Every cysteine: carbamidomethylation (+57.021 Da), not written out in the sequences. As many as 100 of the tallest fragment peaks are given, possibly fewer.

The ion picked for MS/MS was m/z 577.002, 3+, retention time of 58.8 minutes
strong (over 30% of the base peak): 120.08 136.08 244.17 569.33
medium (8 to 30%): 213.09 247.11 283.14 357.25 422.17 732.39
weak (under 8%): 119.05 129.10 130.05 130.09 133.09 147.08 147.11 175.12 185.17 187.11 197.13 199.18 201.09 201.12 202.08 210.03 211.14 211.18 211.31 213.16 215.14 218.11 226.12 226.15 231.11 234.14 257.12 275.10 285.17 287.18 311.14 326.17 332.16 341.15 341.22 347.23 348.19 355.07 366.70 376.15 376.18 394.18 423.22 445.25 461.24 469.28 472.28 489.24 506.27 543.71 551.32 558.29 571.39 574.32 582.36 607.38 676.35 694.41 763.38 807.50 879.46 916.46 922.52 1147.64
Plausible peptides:
  IVQQLPQDISFLISK - 0.99
Modifications: none | Molecular formula: C80H133N19O23 | Monoisotopic mass: 1727.9822 Da | Matched intensity: 26%
Assignments:
y1	147.11
y2	234.14
y3	347.23
y5	607.38
y6	694.41
y7	807.50
y8	922.52
y10	1147.64
y10++	574.32
b2	213.16
b3	341.22
b4	469.28
b5	582.36
y1-H2O	129.10
y1-NH3	130.09
a2	185.17
int PQD	341.15
int ISF	348.19
imm(F)	120.08

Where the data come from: Organism(s): Synechocystis sp. PCC 6803 substr. GT-I. The sample: strain: PCC 6803 substrain GT-I; material: cells; medium: BG-11; setting: turbidostat photobioreactor, artificial day-night light regime, 7% CO2. Digestion was done with trypsin. Acquired on Q Exactive HF with HCD.